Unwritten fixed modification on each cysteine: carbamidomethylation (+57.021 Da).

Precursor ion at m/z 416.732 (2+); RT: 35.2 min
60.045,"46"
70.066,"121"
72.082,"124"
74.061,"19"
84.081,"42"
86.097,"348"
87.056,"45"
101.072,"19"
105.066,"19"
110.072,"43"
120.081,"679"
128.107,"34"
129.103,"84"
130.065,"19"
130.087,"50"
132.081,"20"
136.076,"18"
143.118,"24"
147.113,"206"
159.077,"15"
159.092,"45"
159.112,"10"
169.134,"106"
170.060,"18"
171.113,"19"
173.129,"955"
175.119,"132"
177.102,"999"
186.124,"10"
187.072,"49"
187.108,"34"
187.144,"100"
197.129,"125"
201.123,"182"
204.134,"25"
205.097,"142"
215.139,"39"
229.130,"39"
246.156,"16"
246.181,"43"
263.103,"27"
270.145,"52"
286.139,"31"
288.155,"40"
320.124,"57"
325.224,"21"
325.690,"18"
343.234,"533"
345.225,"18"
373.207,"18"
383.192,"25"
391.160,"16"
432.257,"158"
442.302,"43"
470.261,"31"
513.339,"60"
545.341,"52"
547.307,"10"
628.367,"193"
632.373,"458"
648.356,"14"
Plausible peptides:
1. GFDAVPVK	99%
PTMs: none
Chemical formula: C39H61N9O11
Intensity explained: 55%
Cleavages seen: 6 of 7
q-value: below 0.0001
Source protein: OmpA domain protein (MXAN_2090, Q1DAK4)
Species: Myxococcus xanthus
Precursor neutral mass: 831.449 Da
Stretches of unproven order: G1-F2
Identified fragments:
* 70.066 = immonium P
* 72.082 = immonium V
* 84.081 = immonium K-NH3
* 120.081 = immonium F
* 129.103 = y1-H2O+
* 130.087 = y1-NH3+
* 143.118 = internal AV-CO
* 147.113 = y1+
* 159.077 = internal DA-CO
* 169.134 = internal VP-CO
* 171.113 = internal AV
* 177.102 = a2+
* 187.072 = internal DA
* 197.129 = internal VP
* 205.097 = b2+
* 246.181 = y2+
* 263.103 = internal FD
* 286.139 = internal DAV
* 320.124 = b3+
* 325.224 = y3-H2O+
* 343.234 = y3+
* 383.192 = internal DAVP
* 391.160 = b4+
* 442.302 = y4+
* 513.339 = y5+
* 628.367 = y6+
Further peaks fit a co-eluting peptide: SISISVAR (2+), giving y1+ 175.119, b2+ 201.123, y2+ 246.156, b3+ 288.155, y3+ 345.225, y4+ 432.257, y5+ 545.341, y6+ 632.373

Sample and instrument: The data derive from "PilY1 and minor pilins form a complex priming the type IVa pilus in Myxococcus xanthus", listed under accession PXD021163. The sample analysed here came from Myxococcus xanthus DK 1622. Experimental condition: strain: DK1622 derivative. Enzyme: trypsin. Mass spectrometer used: Q Exactive.